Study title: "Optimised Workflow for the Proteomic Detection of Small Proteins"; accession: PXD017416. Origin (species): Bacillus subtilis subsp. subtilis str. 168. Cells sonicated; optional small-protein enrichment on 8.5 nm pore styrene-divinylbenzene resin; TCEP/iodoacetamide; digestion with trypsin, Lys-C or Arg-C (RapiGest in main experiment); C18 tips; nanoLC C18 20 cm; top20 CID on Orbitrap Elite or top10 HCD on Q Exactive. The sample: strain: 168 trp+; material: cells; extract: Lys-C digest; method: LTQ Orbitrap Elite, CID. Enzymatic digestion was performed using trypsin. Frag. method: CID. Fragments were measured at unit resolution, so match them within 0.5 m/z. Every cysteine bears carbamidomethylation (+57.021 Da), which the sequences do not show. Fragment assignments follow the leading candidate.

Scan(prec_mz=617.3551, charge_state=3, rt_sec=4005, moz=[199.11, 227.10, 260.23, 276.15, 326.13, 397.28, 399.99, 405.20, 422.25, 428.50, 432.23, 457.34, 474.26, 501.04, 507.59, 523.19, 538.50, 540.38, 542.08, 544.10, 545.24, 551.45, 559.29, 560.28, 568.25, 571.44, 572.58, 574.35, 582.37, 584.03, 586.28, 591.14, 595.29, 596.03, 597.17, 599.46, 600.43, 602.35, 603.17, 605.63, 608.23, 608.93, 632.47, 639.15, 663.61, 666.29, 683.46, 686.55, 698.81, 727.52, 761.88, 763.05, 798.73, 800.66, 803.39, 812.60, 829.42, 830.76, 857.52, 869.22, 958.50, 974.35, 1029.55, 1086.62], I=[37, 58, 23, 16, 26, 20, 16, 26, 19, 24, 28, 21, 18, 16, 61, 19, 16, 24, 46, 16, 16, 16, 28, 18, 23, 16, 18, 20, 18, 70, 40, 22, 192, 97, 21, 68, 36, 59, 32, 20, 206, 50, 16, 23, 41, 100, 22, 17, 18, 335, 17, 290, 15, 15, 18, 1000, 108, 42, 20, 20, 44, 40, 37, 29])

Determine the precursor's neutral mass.
By the relation M = (m/z − 1.00728) × 3, M is 1849.043 Da.

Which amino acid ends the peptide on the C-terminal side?
It is lysine (K).

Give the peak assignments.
{"663.61": "y11++", "727.52": "y13++ +GA", "763.05": "y14++ +A", "812.60": "y15++ +V", "227.10": "b2 +LI", "683.46": "b8", "405.20": "y3-NH3", "595.29": "b7-NH3"}

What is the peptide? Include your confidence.
LIVAGASAYPRTIDFKK [0.99]

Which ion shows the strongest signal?
The ion observed at m/z 812.60 is y15++. It represents the last 15 residues (VAGASAYPRTIDFKK), charge 2+.

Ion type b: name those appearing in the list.
b2 and b8.

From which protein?
Serine hydroxymethyltransferase (glyA, P39148), residues 166 to 182.

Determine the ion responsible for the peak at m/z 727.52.
At m/z 727.52 the ion is y13++, which denotes the last 13 residues (GASAYPRTIDFKK), charge 2+.